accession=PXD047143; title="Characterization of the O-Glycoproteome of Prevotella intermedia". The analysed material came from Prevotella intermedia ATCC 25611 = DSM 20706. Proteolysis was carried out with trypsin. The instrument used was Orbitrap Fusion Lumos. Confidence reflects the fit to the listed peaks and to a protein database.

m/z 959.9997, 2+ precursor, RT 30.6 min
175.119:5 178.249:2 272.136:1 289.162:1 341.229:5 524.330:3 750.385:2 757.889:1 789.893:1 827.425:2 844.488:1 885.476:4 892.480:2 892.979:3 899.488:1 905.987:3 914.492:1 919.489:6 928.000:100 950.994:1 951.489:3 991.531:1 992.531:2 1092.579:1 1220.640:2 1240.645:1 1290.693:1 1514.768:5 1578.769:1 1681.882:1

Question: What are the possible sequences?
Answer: ALRPNM(ox)QTQIANYLNR
Estimated confidence: near certain

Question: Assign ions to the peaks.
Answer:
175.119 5 y1
178.249 2 ?
272.136 1 y2-NH3
289.162 1 y2
341.229 5 b3
524.330 3 ?
750.385 2 y6
757.889 1 y13-CH4SO^2+
789.893 1 y13^2+
827.425 2 b7
844.488 1 ?
885.476 4 ?
892.480 2 ?
892.979 3 ?
899.488 1 ?
905.987 3 ?
914.492 1 ?
919.489 6 ?
928.000 100 parent-CH4SO^2+
950.994 1 parent-H2O^2+
951.489 3 parent-NH3^2+
991.531 1 y8
992.531 2 b9-CH4SO
1092.579 1 y9
1220.640 2 y10
1240.645 1 b11
1290.693 1 b12-CH4SO
1514.768 5 y13-CH4SO
1578.769 1 y13
1681.882 1 ?

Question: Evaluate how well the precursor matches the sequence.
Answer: Taking 959.9994 as the calculated m/z, the error equals +0.3 ppm.

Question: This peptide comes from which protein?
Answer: Xanthan lyase (CTM58_03835, A0A2M8TTQ0), residues 722 to 737; number of other genes with the same peptide: 11.

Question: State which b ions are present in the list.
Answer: b3, b7 and b11.

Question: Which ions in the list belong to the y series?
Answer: y1, y2, y6, y8, y9, y10 and y13.